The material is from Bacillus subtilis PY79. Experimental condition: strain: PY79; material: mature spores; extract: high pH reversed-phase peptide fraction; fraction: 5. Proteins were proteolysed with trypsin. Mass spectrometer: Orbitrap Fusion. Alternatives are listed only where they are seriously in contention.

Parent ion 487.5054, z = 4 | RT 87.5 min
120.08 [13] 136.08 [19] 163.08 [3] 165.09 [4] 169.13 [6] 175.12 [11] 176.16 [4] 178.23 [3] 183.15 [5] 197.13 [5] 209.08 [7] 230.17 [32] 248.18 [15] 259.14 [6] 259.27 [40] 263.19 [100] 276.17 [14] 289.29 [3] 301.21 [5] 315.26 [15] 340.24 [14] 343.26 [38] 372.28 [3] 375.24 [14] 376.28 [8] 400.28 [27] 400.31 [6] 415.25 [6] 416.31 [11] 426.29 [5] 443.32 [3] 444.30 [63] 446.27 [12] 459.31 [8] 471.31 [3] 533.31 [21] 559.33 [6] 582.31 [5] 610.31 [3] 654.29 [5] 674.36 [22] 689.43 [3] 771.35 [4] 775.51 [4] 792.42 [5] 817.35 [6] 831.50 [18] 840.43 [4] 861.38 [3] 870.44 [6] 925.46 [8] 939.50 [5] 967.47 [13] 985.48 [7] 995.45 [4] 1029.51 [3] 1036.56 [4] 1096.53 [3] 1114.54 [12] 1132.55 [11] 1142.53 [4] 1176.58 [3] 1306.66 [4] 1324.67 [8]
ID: [TMT6plex]-LTDDYPVFPISAVTR + an aluminium ion in place of three protons (+23.958 Da) (site open), fairly confident
Protein: GTPase Obg (obg, P20964); Protein positions: 300-314; Measured neutral mass: 1945.992 Da
What each peak is: y1 at 175.12, y2 at 276.17, y3 at 375.24, y4 at 446.27, y5 at 533.31, b1 at 343.26, b2 at 444.30, b3 at 559.33, b5 at 861.38, y2-NH3 at 259.14, b2-H2O at 426.29, a1 at 315.26, a2 at 416.31, imm. F at 120.08, imm. Y at 136.08, cleaved tag at 230.17